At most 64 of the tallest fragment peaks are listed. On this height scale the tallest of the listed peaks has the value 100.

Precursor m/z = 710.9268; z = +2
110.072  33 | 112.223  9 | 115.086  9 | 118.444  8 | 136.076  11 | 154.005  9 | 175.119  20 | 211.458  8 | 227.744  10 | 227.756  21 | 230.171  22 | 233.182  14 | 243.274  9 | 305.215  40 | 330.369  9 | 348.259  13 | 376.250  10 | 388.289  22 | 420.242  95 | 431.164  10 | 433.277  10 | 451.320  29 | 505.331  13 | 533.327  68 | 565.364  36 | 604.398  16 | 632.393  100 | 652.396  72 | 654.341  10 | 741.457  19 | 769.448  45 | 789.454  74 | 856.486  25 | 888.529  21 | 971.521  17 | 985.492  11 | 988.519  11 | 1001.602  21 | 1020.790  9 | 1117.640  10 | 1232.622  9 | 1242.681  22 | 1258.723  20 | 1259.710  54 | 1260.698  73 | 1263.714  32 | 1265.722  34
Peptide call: [TMTpro]-DLVHSNK[TMTpro]
Conf.: 0.99
Elemental formula: C50[13C]14H107N13[15N]4O18; Theoretical neutral mass: 1419.8331 Da; Matched intensity: 57%; Cleavages seen: 6 of 6; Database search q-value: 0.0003; Precursor neutral mass: 1419.839 Da; Order not fixed by the main ion series: none
Fragment assignments: 110.072 [imm H], 305.215 [whole tag], 420.242 [b1], 451.320 [y1], 505.331 [a2], 533.327 [b2], 565.364 [y2], 604.398 [a3], 632.393 [b3], 652.396 [y3], 741.457 [a4], 769.448 [b4], 789.454 [y4], 856.486 [b5], 888.529 [y5], 1001.602 [y6]

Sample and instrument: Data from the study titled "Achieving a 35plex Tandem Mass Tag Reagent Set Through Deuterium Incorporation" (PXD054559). The analysed material came from Homo sapiens. Conditions of this sample: material: cells. Protease for the digest: trypsin. Ion dissociation was performed by HCD.